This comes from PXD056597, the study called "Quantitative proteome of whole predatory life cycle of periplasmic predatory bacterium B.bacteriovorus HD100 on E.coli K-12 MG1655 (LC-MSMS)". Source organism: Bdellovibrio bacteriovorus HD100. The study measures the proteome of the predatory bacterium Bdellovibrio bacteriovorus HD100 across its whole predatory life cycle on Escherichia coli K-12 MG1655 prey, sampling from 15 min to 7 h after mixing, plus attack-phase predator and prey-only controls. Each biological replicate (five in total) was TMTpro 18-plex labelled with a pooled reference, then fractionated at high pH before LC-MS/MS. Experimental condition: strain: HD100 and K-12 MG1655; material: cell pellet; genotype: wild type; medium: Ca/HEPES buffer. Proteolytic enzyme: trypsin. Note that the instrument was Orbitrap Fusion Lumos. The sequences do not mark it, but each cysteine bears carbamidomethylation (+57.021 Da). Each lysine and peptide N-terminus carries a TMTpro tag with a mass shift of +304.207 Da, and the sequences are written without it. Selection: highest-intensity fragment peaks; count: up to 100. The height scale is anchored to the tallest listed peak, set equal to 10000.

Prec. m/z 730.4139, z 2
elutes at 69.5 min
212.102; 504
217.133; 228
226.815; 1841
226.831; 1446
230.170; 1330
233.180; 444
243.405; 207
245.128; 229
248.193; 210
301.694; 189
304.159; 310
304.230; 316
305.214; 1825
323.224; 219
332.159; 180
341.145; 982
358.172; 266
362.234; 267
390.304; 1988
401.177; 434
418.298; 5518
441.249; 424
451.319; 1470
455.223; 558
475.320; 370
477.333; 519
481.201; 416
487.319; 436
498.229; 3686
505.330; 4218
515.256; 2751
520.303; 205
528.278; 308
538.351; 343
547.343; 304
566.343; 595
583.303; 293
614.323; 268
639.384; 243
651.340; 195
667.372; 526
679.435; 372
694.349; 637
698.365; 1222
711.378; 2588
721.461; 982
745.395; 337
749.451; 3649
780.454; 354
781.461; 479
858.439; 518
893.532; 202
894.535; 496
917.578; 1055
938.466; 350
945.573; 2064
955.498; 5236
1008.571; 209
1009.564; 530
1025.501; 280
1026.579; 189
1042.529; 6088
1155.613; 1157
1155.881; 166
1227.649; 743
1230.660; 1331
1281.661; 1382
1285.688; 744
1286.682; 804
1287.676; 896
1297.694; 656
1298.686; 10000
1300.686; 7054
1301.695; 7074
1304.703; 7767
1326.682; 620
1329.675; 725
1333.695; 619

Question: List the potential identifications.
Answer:
  LSPFPVPNER | 99%

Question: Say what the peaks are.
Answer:
y2 304.159
y4 515.256
y5 614.323
y6 711.378
y7 858.439
y8 955.498
y9 1042.529
b1 418.298
b2 505.330
b4 749.451
b6 945.573
y3-NH3 401.177
y4-NH3 498.229
y6-NH3 694.349
y8-NH3 938.466
y9-NH3 1025.501
b2-H2O 487.319
a1 390.304
a2 477.333
a6 917.578
internal SPF 332.159
internal PNE 341.145
internal PFPV 441.249
cleaved tag 305.214
Probably mixed in: GASFIIDK (2+), giving y1 451.319, b3 520.303, y2 566.343, b4 667.372, b5 780.454, b7 1008.571